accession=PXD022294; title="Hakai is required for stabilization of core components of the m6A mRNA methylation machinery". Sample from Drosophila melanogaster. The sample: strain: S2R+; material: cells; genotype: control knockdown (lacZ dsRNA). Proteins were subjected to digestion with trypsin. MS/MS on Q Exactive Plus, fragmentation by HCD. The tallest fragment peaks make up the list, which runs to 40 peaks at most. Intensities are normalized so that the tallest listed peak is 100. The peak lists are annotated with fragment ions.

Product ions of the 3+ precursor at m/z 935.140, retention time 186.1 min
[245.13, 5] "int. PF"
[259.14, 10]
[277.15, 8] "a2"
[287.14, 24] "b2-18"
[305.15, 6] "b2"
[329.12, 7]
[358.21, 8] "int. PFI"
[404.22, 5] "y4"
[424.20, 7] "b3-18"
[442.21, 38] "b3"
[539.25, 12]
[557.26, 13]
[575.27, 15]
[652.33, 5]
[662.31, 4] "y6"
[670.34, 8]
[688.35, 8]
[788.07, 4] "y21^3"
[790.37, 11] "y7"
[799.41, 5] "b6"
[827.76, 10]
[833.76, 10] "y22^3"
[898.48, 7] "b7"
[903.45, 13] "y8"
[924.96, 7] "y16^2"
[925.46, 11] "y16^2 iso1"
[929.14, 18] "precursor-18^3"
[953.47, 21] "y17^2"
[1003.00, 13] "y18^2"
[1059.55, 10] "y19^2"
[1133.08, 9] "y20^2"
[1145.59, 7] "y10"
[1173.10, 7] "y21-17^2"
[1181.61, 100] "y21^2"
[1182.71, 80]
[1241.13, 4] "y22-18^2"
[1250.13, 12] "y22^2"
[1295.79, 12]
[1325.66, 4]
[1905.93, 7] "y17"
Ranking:
- [+42.0106]-VYHPFIVGPYSENLNKLQEETGAR (fair, 80%)
Observed mass: 2802.398 Da